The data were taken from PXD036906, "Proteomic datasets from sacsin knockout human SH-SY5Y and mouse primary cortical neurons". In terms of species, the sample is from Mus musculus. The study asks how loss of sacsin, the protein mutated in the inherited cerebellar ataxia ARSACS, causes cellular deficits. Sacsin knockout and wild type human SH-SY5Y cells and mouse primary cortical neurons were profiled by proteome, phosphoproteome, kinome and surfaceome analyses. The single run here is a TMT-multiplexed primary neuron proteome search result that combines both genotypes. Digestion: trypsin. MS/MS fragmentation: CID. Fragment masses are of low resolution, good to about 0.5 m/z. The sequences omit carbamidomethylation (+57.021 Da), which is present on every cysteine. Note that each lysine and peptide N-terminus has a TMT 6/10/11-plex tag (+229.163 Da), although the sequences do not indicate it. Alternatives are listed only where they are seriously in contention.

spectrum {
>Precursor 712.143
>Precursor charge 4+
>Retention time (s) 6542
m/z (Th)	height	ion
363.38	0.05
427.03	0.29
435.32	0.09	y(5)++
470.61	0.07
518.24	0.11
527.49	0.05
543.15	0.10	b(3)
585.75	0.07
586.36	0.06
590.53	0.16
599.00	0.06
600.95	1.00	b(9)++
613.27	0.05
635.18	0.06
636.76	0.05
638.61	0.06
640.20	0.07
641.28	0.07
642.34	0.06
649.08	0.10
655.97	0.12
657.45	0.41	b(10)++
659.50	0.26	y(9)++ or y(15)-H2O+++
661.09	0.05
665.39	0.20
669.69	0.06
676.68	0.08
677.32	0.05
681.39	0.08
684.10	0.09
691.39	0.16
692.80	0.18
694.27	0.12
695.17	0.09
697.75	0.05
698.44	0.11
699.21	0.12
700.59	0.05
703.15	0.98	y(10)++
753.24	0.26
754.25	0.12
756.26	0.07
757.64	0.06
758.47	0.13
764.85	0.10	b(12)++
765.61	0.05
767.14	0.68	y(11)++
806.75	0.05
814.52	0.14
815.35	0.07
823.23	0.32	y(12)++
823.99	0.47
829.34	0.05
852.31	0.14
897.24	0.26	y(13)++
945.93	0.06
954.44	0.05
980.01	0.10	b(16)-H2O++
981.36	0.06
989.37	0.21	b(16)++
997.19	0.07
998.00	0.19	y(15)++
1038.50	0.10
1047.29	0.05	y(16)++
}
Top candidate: VVDPIVSNFLQSFETAIEHNK
Confidence: 0.99
Alternative assignments: none in contention
Formula: C124[13C]8H207N29[15N]2O38
Taxon: Mus musculus